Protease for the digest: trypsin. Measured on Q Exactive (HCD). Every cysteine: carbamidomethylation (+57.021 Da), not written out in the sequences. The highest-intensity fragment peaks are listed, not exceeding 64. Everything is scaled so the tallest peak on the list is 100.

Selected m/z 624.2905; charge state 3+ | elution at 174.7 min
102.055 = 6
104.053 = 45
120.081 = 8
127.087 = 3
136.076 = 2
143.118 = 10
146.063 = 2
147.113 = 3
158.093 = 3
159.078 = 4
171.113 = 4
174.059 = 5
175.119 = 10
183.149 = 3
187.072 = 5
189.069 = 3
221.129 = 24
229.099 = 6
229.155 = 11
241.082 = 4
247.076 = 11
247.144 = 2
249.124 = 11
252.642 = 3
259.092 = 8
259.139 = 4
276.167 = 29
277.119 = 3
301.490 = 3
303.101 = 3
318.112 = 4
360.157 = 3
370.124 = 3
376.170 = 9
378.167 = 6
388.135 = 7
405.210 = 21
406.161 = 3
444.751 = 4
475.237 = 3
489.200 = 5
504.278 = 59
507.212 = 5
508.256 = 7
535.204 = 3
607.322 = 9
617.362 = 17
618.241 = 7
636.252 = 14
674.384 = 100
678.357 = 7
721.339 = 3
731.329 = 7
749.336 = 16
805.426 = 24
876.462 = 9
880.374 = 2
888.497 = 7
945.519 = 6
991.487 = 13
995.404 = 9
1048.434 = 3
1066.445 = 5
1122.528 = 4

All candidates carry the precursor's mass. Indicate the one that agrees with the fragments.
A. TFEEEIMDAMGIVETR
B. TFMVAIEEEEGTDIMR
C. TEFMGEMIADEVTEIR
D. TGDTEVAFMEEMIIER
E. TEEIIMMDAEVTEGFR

(A)
Matching b and y ions: 19 for A, 2 for B, 3 for C, 2 for D and 2 for E.

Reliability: very strong
Explained peaks: immonium E = 102.055, immonium M = 104.053, immonium F = 120.081, internal GI-CO = 143.118, y1-NH3 = 158.093, internal DA-CO = 159.078, internal GI = 171.113, y1 = 175.119, internal DA = 187.072, internal MG = 189.069, a2 = 221.129, internal EE-H2O = 241.082, internal MD = 247.076, b2 = 249.124, y4^2+ = 252.642, internal EE = 259.092, y2-NH3 = 259.139, y2 = 276.167, internal FE = 277.119, internal MDA = 318.112, b3-H2O = 360.157, internal EEE-H2O = 370.124, b3 = 378.167, internal EEE = 388.135, y3 = 405.210, internal FEE = 406.161, b4-H2O = 489.200, y4 = 504.278, b4 = 507.212, internal FEEE = 535.204, y5 = 617.362, b5-H2O = 618.241, b5 = 636.252, y6 = 674.384, a6 = 721.339, b6-H2O = 731.329, b6 = 749.336, y7 = 805.426, y8 = 876.462, b7 = 880.374, y9 = 991.487, b8 = 995.404, b9-H2O = 1048.434, b9 = 1066.445, y10 = 1122.528